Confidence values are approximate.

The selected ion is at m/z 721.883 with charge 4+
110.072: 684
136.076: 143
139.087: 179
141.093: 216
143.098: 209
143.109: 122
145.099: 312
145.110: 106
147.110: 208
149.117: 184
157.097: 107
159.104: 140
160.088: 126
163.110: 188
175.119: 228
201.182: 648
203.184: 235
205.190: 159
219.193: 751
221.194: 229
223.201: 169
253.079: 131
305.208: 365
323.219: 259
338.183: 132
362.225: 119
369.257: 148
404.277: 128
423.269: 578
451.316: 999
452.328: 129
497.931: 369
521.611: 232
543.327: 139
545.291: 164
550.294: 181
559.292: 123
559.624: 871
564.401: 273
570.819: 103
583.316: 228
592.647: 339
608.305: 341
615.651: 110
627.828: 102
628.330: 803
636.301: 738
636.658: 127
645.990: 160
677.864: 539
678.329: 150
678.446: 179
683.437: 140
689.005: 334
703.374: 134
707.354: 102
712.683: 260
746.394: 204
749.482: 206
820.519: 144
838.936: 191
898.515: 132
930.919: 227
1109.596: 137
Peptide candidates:
  [iTRAQ8plex]-K[iTRAQ8plex]GC[Carbamidomethyl]ADDVHANVC[Carbamidomethyl]EAANLK[iTRAQ8plex]: very high, 99%
Elemental formula: C100[13C]21H202N35[15N]3O38S2
Monoisotopic mass: 2883.5099 Da
Explained intensity: 43%
Backbone bonds with an ion: 14 of 17
Species: Penaeus vannamei
Neutral mass: 2883.503 Da
Residues whose order the peaks leave open: G2-D5
Annotated peaks: 451.316 [y1]; 559.624 [b10+++]; 628.330 [b6++]; 110.072 [H immonium]; 677.864 [b7++]; 497.931 [b8+++]; 592.647 [b11+++]; 689.005 [b13+++]; 564.401 [y2]; 712.683 [b14+++]; 521.611 [b9+++]; 749.482 [y4]; 746.394 [b8++]; 838.936 [b10++]; 678.446 [y3]; 645.990 [b12+++]; 369.257 [b1++]; 820.519 [y5]; 1109.596 [y7]; 570.819 [b5++]

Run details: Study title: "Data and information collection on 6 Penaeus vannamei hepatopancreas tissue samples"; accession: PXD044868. The sample derives from Penaeus vannamei. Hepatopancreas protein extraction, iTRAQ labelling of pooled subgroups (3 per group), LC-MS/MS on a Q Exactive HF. Sample conditions: material: hepatopancreas; treatment: white spot syndrome virus infection; time: 12 h post infection. Proteolytic enzyme: trypsin. Run on Q Exactive HF.